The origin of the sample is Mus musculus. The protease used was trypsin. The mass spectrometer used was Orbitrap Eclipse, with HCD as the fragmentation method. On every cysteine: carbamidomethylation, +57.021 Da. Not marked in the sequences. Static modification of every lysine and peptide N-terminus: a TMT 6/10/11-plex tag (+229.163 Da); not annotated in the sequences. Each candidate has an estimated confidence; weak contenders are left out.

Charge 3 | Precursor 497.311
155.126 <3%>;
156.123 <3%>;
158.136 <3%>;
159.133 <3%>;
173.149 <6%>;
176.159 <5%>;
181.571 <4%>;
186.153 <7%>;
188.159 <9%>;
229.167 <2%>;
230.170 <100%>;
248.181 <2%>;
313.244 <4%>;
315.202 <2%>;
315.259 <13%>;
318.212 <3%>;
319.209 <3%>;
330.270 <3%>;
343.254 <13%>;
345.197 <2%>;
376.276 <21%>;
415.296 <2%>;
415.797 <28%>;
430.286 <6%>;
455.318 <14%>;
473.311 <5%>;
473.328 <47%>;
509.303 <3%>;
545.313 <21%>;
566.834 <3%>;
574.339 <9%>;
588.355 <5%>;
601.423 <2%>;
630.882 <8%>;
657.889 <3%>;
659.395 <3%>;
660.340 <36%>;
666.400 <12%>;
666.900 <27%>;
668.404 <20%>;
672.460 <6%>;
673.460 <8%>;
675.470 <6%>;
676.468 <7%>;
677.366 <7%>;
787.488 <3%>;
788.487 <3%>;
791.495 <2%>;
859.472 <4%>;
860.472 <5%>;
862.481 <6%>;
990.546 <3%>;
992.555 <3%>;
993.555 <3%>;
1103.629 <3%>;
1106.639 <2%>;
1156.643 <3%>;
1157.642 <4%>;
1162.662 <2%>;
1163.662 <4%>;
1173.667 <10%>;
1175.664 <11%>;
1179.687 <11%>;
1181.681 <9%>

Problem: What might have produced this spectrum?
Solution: LSDDKPK 0.99

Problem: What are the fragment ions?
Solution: 376.276 = y1 +K; 473.328 = y2 +P; 415.797 = y3^2 +K; 473.311 = y4^2 +D; 574.339 = y6^2 +SD; 343.254 = b1 +L; 430.286 = b2 +S; 545.313 = b3 +D; 660.340 = b4 +D; 509.303 = b5^2 +K; 455.318 = y2-18; 315.259 = a1; 230.170 = cleaved tag

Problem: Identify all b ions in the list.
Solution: b1, b2, b3, b4 and b5.

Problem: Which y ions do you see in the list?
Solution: y1, y2, y3, y4 and y6.

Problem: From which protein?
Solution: Peptidyl-prolyl cis-trans isomerase FKBP3 (Fkbp3, Q62446), residues 90 to 96.

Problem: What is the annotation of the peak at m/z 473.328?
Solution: Identity of m/z 473.328: y2 - the last 2 residues (PK), charge 1+.